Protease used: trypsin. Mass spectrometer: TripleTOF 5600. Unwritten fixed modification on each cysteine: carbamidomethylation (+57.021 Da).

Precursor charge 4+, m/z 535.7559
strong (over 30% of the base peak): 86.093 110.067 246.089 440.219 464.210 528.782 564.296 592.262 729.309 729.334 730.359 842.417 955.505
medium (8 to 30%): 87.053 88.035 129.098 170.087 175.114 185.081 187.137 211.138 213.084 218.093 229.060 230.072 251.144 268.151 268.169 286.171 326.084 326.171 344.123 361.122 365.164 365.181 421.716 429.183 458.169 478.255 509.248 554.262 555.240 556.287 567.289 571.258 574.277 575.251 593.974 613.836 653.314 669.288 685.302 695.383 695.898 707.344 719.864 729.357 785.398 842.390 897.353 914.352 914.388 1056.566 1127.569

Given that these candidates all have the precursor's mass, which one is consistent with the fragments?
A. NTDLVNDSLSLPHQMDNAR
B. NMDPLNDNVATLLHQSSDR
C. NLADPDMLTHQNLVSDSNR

(B)
Matching the b and y ions to the spectrum gives 0 for A, 20 for B and 0 for C.

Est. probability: 0.99
Fragment assignments: 564.296: y10++ | 592.262: y5 | 842.417: y7 | 729.334: y6 | 464.210: y4 | 528.782: y9++ | 955.505: y8 | 440.219: int DPLN | 246.089: b2 | 365.164: y6++ | 361.122: b3 | 914.352: b8 | 571.258: b5 | 458.169: b4 | 613.836: y11++ | 478.255: y8++ | 421.716: y7++ | 685.302: b6 | 1056.566: y9 | 1127.569: y10 | 229.060: b2-NH3 | 218.093: a2 | 326.171: int DPL | 554.262: int PLNDN | 897.353: b8-NH3 | 593.974: y16+++ | 575.251: y5-NH3 | 785.398: y14++ | 719.864: y13-NH3++ | 344.123: int NDN